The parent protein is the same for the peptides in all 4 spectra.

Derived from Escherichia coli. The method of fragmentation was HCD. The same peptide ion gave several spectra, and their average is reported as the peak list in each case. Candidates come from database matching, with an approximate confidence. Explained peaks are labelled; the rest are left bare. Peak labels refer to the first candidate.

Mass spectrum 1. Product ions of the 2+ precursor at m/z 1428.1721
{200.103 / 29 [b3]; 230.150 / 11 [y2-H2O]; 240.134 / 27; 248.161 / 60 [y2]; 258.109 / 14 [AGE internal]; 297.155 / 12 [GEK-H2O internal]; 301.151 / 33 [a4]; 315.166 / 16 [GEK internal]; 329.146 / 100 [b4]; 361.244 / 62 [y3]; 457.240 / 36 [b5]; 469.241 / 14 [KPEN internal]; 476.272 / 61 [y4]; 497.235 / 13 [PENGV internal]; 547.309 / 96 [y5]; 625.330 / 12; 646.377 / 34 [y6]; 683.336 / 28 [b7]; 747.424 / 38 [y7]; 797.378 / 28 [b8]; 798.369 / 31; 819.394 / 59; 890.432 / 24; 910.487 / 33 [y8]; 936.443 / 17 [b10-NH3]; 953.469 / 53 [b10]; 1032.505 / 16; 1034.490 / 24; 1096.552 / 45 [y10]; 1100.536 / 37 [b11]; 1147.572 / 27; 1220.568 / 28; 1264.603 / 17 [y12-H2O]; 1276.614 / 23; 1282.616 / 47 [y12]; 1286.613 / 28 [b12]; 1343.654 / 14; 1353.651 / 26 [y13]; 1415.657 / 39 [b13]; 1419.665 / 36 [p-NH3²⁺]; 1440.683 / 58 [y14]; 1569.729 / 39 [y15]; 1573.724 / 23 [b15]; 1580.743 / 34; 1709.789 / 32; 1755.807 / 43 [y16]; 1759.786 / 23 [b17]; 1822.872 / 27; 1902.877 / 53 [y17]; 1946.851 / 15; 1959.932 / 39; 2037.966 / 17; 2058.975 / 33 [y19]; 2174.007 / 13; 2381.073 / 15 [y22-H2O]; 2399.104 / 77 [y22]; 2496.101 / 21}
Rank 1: AAGEKPENGVFWESAGEGEYTVADITK (very strong)

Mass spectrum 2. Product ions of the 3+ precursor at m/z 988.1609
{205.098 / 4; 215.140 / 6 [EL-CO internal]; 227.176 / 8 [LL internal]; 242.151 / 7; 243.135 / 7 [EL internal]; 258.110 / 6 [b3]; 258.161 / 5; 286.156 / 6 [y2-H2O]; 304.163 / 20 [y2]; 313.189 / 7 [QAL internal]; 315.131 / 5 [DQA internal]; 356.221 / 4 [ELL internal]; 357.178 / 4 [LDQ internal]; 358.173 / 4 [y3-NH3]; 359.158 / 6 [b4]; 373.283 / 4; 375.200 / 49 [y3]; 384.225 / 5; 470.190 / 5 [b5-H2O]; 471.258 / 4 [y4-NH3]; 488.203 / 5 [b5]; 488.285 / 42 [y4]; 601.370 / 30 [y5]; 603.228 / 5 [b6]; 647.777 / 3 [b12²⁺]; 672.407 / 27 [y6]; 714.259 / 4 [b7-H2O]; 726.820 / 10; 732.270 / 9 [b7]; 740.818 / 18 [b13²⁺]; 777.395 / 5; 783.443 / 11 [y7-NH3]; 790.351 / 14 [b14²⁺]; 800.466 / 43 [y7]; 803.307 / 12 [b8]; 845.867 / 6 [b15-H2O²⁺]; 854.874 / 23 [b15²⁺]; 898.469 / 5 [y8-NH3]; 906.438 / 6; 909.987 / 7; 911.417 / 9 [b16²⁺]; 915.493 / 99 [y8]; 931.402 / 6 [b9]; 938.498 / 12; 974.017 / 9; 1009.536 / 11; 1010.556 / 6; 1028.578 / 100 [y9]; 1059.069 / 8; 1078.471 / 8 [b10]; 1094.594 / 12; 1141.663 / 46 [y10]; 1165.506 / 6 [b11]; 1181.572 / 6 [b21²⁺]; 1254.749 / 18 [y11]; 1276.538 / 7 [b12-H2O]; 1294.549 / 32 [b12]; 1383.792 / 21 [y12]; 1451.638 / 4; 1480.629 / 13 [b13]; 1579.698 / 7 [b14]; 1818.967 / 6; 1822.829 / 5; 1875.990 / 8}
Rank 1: AADTEDEAKFSEWVELLLDQALLAER (very strong)

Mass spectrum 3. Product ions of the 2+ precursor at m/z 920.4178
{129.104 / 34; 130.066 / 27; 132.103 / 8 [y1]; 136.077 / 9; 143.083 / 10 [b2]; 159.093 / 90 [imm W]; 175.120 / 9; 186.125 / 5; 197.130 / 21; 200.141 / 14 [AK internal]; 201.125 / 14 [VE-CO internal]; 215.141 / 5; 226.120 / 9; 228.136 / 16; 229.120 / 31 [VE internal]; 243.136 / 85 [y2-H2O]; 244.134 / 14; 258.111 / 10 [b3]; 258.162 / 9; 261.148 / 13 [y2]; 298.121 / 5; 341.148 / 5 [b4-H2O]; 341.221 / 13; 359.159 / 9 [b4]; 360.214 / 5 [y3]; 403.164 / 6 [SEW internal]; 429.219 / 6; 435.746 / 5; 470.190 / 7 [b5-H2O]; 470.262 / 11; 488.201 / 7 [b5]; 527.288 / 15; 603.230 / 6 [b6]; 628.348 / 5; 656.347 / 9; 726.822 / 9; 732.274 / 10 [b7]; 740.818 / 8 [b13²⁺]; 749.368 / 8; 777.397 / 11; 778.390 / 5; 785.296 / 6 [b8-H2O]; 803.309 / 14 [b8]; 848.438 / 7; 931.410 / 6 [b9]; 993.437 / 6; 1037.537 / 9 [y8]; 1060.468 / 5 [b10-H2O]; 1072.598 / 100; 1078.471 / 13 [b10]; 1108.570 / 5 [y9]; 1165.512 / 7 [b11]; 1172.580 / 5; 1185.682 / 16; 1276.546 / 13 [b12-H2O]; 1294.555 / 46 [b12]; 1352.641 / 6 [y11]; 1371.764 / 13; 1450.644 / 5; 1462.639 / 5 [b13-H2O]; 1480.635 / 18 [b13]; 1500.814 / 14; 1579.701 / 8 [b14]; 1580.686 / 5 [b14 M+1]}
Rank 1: AADTEDEAKFSEWVEL (very strong)

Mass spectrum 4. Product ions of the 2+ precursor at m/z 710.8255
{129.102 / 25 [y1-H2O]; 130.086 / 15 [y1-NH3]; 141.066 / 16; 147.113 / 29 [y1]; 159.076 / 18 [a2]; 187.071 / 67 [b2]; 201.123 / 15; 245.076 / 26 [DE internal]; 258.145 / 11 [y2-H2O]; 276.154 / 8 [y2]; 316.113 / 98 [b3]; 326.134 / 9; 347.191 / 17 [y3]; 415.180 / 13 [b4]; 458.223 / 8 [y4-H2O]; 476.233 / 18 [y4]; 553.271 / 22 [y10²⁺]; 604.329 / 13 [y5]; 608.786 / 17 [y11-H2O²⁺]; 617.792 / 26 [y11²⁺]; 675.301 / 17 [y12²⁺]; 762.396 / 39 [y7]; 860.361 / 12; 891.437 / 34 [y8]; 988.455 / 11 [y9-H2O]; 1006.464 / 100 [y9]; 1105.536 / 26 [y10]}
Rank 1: ADEVDESAKEAEK (very strong)

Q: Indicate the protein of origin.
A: Chaperone protein HtpG (htpG, P0A6Z3).

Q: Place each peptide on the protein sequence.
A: AAGEKPENGVFWESAGEGEYTVADITK (143-169), ADEVDESAKEAEK (494-506), AADTEDEAKFSEWVEL (580-595), AADTEDEAKFSEWVELLLDQALLAER (580-605).

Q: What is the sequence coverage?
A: 66/624 residues (11%).